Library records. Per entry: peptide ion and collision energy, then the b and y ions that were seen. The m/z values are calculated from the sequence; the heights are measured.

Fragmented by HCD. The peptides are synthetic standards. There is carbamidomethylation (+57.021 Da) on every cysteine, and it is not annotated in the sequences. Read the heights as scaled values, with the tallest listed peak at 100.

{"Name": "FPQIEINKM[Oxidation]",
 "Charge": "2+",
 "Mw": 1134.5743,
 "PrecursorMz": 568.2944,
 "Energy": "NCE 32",
 "mz_array": [166.053,245.128,294.148,373.187,408.191,446.234,494.760,521.275,615.314,650.318,728.398,763.402,842.441,891.460,970.536,988.513],
 "intensity_array": [57.4,24.0,34.1,23.9,39.3,2.8,100.0,22.4,16.1,38.8,9.8,46.3,5.8,20.1,3.3,7.5],
 "assignment": ["y1","b2","y2","b3","y3","y7^2","y8^2","y4","b5","y5","b6","y6","b7","y7","b8","y8"]}

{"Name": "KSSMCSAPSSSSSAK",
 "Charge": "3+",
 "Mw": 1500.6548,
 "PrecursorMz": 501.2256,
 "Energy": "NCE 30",
 "mz_array": [147.113,216.134,218.150,297.622,303.166,305.182,341.138,375.685,392.214,434.207,479.246,566.278,594.237,653.310,681.269,750.363,752.307],
 "intensity_array": [5.4,1.7,2.3,2.4,1.5,1.8,1.4,66.7,4.6,8.1,6.2,18.9,5.8,31.3,26.3,100.0,26.0],
 "assignment": ["y1","b2","y2","b5^2","b3","y3","b6^2","y8^2","y4","b4","y5","y6","b5","y7","b6","y8","b7"]}

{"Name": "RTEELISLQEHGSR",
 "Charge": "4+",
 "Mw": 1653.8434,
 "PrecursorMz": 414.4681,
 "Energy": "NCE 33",
 "mz_array": [175.119,228.619,258.156,262.151,293.141,315.166,319.172,357.170,387.199,413.712,456.231,457.228,513.770,516.241,585.274,629.325,713.333,742.409,826.417,913.449],
 "intensity_array": [11.3,7.3,3.7,3.4,1.1,1.3,20.0,11.9,24.1,16.3,33.8,54.2,8.9,100.0,32.1,55.5,33.5,2.2,5.6,7.9],
 "assignment": ["y1","y4^2","b2","y2","y5^2","b5^2","y3","y6^2","b3","y7^2","y4","y8^2","y9^2","b4","y5","b5","y6","b6","y7","y8"]}

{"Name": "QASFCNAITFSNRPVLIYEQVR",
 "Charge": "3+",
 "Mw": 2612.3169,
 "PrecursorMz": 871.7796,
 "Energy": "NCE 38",
 "mz_array": [175.119,200.103,287.135,402.246,434.203,531.289,694.352,737.412,810.946,861.470,918.012,920.520,953.531,1010.552,1090.568,1116.641,1164.102,1207.618],
 "intensity_array": [83.3,26.6,17.4,25.9,13.3,10.9,23.7,20.2,29.5,74.5,55.2,24.0,44.1,44.7,58.0,100.0,14.1,52.1],
 "assignment": ["y1","b2","b3","y3","b4","y4","y5","y12^2","y13^2","y14^2","y15^2","y7","y16^2","y17^2","y18^2","y9","y19^2","y20^2"]}

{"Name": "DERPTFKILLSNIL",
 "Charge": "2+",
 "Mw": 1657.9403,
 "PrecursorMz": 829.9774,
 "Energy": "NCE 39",
 "mz_array": [132.102,245.077,245.186,359.229,401.178,437.725,494.267,498.231,550.809,599.278,607.351,650.867,707.888,746.347,874.442,987.526,1100.610,1213.694,1300.726,1414.769],
 "intensity_array": [7.3,14.7,27.3,2.5,72.6,10.2,78.0,3.3,35.4,24.4,7.3,10.8,13.3,99.3,100.0,52.2,33.0,11.0,3.6,2.2],
 "assignment": ["y1","b2","y2","y3","b3","b7^2","b8^2","b4","b9^2","b5","b10^2","b11^2","b12^2","b6","b7","b8","b9","b10","b11","b12"]}

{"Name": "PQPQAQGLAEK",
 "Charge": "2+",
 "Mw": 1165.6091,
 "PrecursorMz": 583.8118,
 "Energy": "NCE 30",
 "mz_array": [147.113,226.119,276.155,347.193,422.730,451.230,460.277,471.256,517.298,522.267,535.285,645.357,650.326,707.347,716.394,844.452,891.468,941.505,1020.511,1069.564],
 "intensity_array": [2.4,75.6,1.8,2.2,0.9,0.9,0.6,30.5,4.1,1.3,2.0,2.3,1.1,0.7,5.9,1.9,0.8,100.0,0.9,0.7],
 "assignment": ["y1","b2","y2","y3","y8^2","b4","y4","y9^2","y5","b5","y10^2","y6","b6","b7","y7","y8","b9","y9","b10","y10"]}

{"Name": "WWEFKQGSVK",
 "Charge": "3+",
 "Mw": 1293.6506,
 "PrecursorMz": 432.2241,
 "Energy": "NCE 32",
 "mz_array": [147.113,246.181,323.698,333.213,373.166,390.235,397.232,461.753,502.208,518.293,554.793,574.780,646.388,649.277,793.457,922.499],
 "intensity_array": [100.0,22.0,13.1,9.7,8.0,65.4,25.2,4.4,3.2,55.6,15.2,24.9,36.8,1.3,45.8,16.7],
 "assignment": ["y1","y2","y6^2","y3","b2","y4","y7^2","y8^2","b3","y5","y9^2","b9^2","y6","b4","y7","y8"]}

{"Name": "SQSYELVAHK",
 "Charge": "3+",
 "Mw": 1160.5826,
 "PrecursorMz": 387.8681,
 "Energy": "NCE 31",
 "mz_array": [147.113,216.098,227.642,284.172,303.130,355.209,454.277,473.753,567.361,696.404],
 "intensity_array": [85.4,47.6,13.7,70.2,11.2,100.0,79.2,15.1,54.1,73.4],
 "assignment": ["y1","b2","y4^2","y2","b3","y3","y4","y8^2","y5","y6"]}

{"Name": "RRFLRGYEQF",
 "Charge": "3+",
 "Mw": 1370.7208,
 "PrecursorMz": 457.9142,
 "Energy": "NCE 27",
 "mz_array": [157.108,166.086,294.145,365.235,475.278,539.799,603.828],
 "intensity_array": [9.0,69.7,5.5,6.5,16.3,100.0,80.9],
 "assignment": ["b2^2","y1","y2","b5^2","b7^2","b8^2","b9^2"]}